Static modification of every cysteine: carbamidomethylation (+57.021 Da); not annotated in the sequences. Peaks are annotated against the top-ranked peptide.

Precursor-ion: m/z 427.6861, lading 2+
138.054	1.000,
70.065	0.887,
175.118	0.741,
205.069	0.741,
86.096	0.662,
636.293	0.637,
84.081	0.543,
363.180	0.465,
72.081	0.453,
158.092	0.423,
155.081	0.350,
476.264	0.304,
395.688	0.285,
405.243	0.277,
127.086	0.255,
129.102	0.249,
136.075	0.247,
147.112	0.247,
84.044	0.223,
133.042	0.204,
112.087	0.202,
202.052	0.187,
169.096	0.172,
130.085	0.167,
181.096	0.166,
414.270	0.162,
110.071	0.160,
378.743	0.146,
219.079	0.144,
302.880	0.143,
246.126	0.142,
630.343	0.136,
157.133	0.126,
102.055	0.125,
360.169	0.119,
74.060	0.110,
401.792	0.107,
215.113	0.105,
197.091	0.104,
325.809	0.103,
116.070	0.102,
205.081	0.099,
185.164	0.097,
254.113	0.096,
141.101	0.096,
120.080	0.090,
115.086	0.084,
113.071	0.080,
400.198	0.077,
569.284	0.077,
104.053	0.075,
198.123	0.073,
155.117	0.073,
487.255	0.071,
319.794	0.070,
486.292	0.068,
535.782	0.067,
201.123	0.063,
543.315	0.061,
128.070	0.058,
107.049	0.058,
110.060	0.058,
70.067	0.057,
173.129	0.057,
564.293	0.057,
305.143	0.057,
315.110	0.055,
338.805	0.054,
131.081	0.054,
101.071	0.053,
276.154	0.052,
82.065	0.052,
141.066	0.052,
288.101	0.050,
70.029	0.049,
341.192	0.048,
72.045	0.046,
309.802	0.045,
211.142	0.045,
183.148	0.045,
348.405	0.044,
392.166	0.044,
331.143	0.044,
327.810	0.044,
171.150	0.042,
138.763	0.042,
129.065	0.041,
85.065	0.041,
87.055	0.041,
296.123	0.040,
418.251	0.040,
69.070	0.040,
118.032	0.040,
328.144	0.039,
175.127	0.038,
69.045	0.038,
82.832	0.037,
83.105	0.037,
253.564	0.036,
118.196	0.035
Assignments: 86.096 is Imm-L/I; 104.053 is Imm-M; 112.087 is Imm-R-NH3; 133.042 is Imm-C(cam); 155.081 is b(2)-CH4SO; 158.092 is y(1)-NH3; 175.118 is y(1); 219.079 is b(2); 315.110 is b(3)-CH4SO; 331.143 is internal-CIG; 360.169 is y(6)-CH4SO++; 363.180 is y(3); 392.166 is y(6)++; 395.688 is precursor-CH4SO++; 476.264 is y(4); 636.293 is y(5)
Best match: AM[Oxidation]CIGMR
Chance of being right: 98%
Alternative assignments: nothing close
Modified residues: oxidation on M2; Calculated monoisotopic mass: 853.3609 Da; Mass error: -3.7 ppm; Explained intensity: 31%; Source protein: Inactive ADP-ribosyltransferase ARH2 (Adprhl1, Q8BGK2); Protein positions: 135-141; Organism: Mus musculus; Order taken from the database: G5-M6

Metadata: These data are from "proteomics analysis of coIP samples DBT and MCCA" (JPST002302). The biological material was derived from Mus musculus. Protease used: trypsin. Data were collected with HCD fragmentation on Q Exactive.